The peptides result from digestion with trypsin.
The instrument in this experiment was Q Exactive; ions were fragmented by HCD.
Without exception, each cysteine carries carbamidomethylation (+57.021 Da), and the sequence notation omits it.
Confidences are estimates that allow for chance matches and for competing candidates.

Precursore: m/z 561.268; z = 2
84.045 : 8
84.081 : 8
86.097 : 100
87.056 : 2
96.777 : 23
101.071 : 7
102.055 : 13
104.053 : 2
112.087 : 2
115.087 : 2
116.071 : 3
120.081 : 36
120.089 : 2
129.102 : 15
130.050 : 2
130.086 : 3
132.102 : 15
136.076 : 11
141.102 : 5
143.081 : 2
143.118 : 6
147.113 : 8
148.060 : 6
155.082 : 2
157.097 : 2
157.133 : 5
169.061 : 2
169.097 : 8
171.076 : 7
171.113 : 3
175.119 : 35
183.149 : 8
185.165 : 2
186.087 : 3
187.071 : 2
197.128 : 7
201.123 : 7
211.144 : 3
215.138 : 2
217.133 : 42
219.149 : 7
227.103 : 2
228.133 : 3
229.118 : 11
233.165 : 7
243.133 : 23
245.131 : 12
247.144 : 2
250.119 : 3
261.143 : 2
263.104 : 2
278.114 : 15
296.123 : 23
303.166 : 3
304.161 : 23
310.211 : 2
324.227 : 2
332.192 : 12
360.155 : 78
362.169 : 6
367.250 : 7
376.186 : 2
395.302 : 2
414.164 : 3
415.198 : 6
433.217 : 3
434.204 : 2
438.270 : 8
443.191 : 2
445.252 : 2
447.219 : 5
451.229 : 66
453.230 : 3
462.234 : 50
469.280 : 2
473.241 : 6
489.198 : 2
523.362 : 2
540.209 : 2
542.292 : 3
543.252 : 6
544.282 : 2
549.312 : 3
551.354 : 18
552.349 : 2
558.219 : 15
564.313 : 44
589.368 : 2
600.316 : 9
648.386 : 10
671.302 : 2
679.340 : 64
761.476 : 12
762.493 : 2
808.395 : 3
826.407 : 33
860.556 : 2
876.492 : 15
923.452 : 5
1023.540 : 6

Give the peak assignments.
175.119 y1, 304.161 y2, 451.229 y3, 564.313 y4, 679.340 y5, 826.407 y6, 923.452 y7, 462.234 y7 2+, 296.123 b3, 443.191 b4, 558.219 b5, 671.302 b6, 433.217 y3-H2O, 434.204 y3-NH3, 808.395 y6-H2O, 453.230 y7-H2O 2+, 278.114 b3-H2O, 540.209 b5-H2O, 84.045 a1, 171.076 a2, 415.198 a4, 201.123 int(DL-CO), 229.118 int(DL), 263.104 int(FD), 360.155 int(PFD), 376.186 int(FDL), 473.241 int(PFDL), 86.097 imm(L/I), 101.071 imm(Q), 102.055 imm(E), 112.087 imm(R-NH3), 120.081 imm(F)

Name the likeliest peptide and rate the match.
(-17.03)-QSPFDLFER (prob. 99%)